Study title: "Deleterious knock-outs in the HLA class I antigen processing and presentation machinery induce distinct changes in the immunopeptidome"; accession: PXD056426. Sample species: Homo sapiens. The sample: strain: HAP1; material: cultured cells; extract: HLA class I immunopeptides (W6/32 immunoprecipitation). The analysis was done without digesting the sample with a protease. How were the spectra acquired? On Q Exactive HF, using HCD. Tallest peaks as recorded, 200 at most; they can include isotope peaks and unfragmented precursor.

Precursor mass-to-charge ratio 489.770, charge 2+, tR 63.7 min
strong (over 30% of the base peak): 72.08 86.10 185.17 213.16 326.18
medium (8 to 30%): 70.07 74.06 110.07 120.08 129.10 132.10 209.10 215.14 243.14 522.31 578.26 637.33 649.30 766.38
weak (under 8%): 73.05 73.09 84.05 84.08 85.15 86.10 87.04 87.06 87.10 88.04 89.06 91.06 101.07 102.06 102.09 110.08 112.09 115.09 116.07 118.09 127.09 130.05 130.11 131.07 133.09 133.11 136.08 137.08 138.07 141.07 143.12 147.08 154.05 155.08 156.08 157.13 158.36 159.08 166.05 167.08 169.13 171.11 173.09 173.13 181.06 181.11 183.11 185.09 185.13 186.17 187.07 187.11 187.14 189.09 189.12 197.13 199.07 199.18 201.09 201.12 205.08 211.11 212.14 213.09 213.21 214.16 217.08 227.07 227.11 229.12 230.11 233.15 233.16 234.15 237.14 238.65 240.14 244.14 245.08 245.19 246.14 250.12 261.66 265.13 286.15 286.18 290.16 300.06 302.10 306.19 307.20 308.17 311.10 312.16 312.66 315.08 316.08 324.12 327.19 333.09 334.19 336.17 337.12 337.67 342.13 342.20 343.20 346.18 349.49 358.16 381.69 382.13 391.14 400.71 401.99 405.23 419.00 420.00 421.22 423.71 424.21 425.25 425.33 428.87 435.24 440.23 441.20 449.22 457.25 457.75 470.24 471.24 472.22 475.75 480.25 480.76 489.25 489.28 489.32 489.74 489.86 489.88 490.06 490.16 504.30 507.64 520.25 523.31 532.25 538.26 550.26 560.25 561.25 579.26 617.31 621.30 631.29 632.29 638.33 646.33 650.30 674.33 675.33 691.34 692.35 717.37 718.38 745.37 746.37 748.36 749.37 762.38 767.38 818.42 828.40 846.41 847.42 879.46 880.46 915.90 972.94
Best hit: VLEDPVHAV, probability 99%
Theoretical neutral mass: 977.5182 Da; Matched intensity: 67%; Bond coverage: 8 of 8; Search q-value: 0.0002; Protein: Protein transport protein Sec61 subunit alpha isoform 1 (SEC61A1, P61619); Protein positions: 354-362; Measured neutral mass: 977.525 Da; Order not fixed by the main ion series: none
Fragment ions: 70.07 Imm-P | 72.08 Imm-V | 73.09 Imm-V 13C | 84.05 Imm-E-H2O | 86.10 Imm-L/I | 88.04 Imm-D | 102.06 Imm-E | 110.07 Imm-H | 118.09 y1 | 169.13 internal PV-CO | 171.11 y2-H2O | 181.11 internal HA-CO | 185.09 internal DP-CO | 185.17 a2 | 186.17 a2 13C | 189.12 y2 | 197.13 internal PV | 209.10 internal HA | 213.09 internal DP | 213.16 b2 | 214.16 b2 13C | 215.14 internal LE-CO | 217.08 internal ED-CO | 227.07 internal ED-H2O | 237.14 internal VH | 243.14 internal LE | 244.14 internal LE 13C | 245.08 internal ED | 261.66 y5 2+ | 308.17 y3-H2O | 312.16 internal DPV | 324.12 internal EDP-H2O | 326.18 y3 | 327.19 y3 13C | 334.19 internal PVH | 342.13 internal EDP | 342.20 b3 | 358.16 internal LED | 405.23 internal PVHA | 425.25 y4 | 440.23 y8 2+ | 441.20 internal EDPV | 449.22 internal DPVH | 522.31 y5 | 523.31 y5 13C | 637.33 y6 | 638.33 y6 13C | 748.36 y7-H2O | 749.37 y7-H2O 13C | 766.38 y7 | 767.38 y7 13C | 879.46 y8 | 880.46 y8 13C